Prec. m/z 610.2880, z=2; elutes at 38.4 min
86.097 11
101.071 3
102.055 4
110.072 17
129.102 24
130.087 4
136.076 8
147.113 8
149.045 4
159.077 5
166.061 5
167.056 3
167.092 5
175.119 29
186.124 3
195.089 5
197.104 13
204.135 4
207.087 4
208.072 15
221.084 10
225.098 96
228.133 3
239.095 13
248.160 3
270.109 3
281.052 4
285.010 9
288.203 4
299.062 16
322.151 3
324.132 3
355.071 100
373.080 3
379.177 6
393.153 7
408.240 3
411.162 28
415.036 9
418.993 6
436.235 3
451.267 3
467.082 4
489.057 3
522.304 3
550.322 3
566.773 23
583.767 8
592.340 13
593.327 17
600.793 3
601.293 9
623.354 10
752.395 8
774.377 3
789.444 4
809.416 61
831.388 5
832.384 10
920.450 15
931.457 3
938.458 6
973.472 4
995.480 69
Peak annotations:
175.119 → y1 +R
288.203 → y2 +I
451.267 → y3 +Y
522.304 → y4 +A
623.354 → y5 +T
752.395 → y6 +E
809.416 → y7 +G
995.480 → y8 +E[Carbamidomethyl]
566.773 → y9^2+ +H
225.098 → b2 +SH
411.162 → b3 +E[Carbamidomethyl]
207.087 → b2-H2O
393.153 → b3-H2O
197.104 → a2
324.132 → internal HE[Carbamidomethyl]
86.097 → imm L/I
102.055 → imm E
110.072 → imm H
136.076 → imm Y
Proposed peptide: SHE[Carbamidomethyl]GETAYIR - 90%
Elemental formula: C51H78N16O19
Theoretical neutral mass: 1218.5629 Da
Bond coverage: 9 of 9
Protein: Serine/arginine-rich splicing factor 1 (SRSF1, Q07955)
Protein positions: 182-191
Species: Homo sapiens
Order not fixed by the main ion series: none

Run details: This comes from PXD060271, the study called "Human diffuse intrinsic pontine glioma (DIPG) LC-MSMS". The analysed material came from Homo sapiens. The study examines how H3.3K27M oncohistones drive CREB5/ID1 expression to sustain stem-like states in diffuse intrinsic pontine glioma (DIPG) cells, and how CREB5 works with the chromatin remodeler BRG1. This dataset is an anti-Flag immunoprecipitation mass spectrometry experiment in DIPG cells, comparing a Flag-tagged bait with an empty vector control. Conditions of this sample: material: cells; extract: anti-Flag immunoprecipitation. enzyme=trypsin. The peptide ions were fragmented by HCD; the mass spectrometer was Q Exactive HF.